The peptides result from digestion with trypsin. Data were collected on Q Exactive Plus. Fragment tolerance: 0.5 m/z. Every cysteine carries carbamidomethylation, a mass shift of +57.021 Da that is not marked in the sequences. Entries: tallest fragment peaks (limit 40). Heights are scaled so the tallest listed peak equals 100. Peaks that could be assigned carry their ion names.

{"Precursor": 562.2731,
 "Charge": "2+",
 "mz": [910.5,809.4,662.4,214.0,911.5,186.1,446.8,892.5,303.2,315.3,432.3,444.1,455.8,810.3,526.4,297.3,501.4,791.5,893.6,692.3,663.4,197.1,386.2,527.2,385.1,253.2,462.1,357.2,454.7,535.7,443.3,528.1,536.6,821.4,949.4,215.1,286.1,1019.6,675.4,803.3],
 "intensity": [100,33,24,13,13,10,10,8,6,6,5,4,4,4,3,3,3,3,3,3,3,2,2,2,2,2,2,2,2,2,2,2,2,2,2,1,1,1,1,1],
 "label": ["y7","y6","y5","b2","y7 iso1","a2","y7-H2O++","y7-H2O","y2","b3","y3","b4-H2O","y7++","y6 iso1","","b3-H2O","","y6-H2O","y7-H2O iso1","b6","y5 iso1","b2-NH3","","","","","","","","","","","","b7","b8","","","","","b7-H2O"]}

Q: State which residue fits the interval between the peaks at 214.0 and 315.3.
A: Observed difference: 101.3. Matching residue: threonine (T). Residue mass: 101.0.

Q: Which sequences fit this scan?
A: NVTFTEEQR - 99%

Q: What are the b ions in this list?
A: b2, b3, b6, b7 and b8.

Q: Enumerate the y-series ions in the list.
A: y2, y3, y5, y6 and y7.